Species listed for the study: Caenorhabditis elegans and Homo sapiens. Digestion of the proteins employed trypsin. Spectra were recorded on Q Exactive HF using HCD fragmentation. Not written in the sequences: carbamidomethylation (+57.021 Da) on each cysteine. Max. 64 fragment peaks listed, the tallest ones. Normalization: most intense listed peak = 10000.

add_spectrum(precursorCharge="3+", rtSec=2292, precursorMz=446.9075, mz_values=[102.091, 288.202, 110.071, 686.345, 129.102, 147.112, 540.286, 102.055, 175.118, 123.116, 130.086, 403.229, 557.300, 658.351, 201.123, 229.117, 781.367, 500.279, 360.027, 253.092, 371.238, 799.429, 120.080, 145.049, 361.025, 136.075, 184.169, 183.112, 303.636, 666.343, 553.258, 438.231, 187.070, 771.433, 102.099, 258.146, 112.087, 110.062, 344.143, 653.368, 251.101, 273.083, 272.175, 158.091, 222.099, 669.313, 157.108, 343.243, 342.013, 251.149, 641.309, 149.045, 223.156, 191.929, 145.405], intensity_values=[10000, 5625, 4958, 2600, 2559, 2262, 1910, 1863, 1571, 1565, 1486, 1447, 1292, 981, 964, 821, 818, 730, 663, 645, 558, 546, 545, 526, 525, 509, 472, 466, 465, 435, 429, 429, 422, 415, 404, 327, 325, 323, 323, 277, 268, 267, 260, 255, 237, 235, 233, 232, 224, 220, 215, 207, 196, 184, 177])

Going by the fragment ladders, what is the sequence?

The precursor appears at m/z 446.9075 with charge 3+; its neutral mass is 1337.701 Da.

y ladder as read from the C-terminus, with water plus a proton (19.018) as the base:
y1 175.118: +156.100 = R
y2 288.202: +113.084 = L/I
y3 403.229: +115.027 = D
y4 540.286: +137.057 = H
y5 653.368: +113.082 = L/I
From the last y ion to the whole peptide (MH+): 685.34 = residues left unassigned

The b series goes from the N-terminus, and its starting value is a proton (1.007):
b ion 371.238: +370.231 = residues left unassigned
b ion 500.279: +129.041 = E
b ion 557.300: +57.021 = G
b ion 686.345: +129.045 = E
b ion 799.429: +113.084 = L/I

From these steps alone: <gap 370.231>EGELHDLR. L = Leu or Ile.

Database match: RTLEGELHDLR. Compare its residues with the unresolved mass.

Gap 370.231 -> RTL (370.233)
Total: 1337.705 Da calculated, 1337.701 Da from the precursor.

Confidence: 0.99
Annotation:
- 102.055: immonium E
- 110.071: immonium H
- 112.087: immonium R-NH3
- 157.108: y1-H2O+
- 158.091: y1-NH3+
- 175.118: y1+
- 288.202: y2+
- 343.243: a3+
- 371.238: b3+
- 403.229: y3+
- 500.279: b4+
- 540.286: y4+
- 557.300: b5+
- 653.368: y5+
- 658.351: a6+
- 669.313: b6-NH3+
- 686.345: b6+
- 771.433: a7+
- 799.429: b7+